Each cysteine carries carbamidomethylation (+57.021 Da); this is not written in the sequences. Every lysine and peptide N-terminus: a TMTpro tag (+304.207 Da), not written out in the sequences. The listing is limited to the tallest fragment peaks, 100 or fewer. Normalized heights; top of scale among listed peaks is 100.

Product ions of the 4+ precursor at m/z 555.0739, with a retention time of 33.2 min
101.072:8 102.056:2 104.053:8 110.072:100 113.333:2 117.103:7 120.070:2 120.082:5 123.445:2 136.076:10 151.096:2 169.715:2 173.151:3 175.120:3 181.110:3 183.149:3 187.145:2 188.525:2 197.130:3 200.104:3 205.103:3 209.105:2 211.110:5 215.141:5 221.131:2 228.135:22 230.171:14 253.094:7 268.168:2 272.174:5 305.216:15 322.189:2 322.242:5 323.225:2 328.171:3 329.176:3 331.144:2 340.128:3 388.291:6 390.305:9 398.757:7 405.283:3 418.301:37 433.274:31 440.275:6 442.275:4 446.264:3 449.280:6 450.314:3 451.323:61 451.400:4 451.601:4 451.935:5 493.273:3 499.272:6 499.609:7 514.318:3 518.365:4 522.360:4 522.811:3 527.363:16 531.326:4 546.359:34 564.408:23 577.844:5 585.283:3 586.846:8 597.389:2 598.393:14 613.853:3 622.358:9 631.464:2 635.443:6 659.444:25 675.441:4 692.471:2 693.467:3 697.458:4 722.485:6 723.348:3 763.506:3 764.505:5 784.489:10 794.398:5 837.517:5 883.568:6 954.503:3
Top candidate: QLIHTFQAHDSAIK
Match probability: 99%
Calculated mass: 2216.2563 Da
Matched intensity: 56%
Bond coverage: 12 of 13
Measured neutral mass: 2216.266 Da
Order not shown by the fragments: H9-D10
Fragment matches: {"451.323": "y1", "564.408": "y2", "635.443": "y3", "722.485": "y4", "433.274": "b1", "546.359": "b2", "659.444": "b3", "398.757": "b4++", "449.280": "b5++", "522.811": "b6++", "586.846": "b7++", "622.358": "b8++", "499.272": "b10+++", "440.275": "b5-H2O++", "577.844": "b7-H2O++", "613.853": "b8-NH3++", "405.283": "a1", "518.365": "a2", "181.110": "internal AH-CO", "200.104": "internal QA", "209.105": "internal AH", "253.094": "internal HD", "340.128": "internal HDS", "101.072": "imm(Q)", "110.072": "imm(H)", "120.082": "imm(F)", "305.216": "whole tag", "499.609": "b10+++ 13C"}

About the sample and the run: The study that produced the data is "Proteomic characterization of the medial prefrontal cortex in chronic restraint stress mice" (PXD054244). Species sampled: Mus musculus. The sample: material: medial prefrontal cortex. Cleaved with trypsin. Spectra were acquired on Orbitrap Fusion Lumos.